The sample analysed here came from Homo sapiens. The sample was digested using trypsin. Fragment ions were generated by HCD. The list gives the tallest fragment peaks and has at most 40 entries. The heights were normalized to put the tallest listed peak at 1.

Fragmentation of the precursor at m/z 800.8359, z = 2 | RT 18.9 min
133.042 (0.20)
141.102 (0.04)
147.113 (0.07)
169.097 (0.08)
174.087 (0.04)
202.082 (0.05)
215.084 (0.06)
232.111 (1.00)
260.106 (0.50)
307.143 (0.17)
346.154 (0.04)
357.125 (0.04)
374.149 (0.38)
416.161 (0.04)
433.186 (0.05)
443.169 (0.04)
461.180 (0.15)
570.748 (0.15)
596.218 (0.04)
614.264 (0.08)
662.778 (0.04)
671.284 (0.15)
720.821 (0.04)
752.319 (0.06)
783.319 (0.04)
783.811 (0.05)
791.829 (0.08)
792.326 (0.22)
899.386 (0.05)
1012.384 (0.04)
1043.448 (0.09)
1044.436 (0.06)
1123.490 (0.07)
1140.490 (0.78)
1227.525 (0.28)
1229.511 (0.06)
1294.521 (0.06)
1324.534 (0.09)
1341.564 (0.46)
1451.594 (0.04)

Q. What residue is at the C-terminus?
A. It is lysine (K).

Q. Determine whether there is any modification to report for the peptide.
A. Modified: yes (carbamidomethylation on C1, carbamidomethylation on C10 and carbamidomethylation on C12).

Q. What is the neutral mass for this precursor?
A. It is 1599.657 Da, since (m/z − 1.00728) × 2 gives that value.

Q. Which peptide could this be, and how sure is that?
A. C(cam)VNSPGSFRC(cam)EC(cam)K [confident]

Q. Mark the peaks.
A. {"232.111": "a2", "1140.490": "y9", "260.106": "b2", "1341.564": "y11", "374.149": "b3", "1227.525": "y10", "792.326": "precursor-NH3++", "133.042": "a1", "307.143": "y2", "671.284": "y11++", "461.180": "b4", "570.748": "y9++", "1043.448": "y8", "1324.534": "y11-NH3", "614.264": "y10++", "791.829": "precursor-H2O++", "147.113": "y1", "1294.521": "b11", "752.319": "y5", "202.082": "int. NS", "433.186": "a4", "899.386": "y6", "346.154": "a3", "596.218": "y4", "174.087": "int. NS-CO", "720.821": "y12++", "357.125": "b3-NH3", "443.169": "b4-H2O", "662.778": "y11-NH3++"}

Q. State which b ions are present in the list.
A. b2, b3, b4 and b11.

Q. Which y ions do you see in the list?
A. y1, y2, y4, y5, y6, y8, y9, y10, y11 and y12.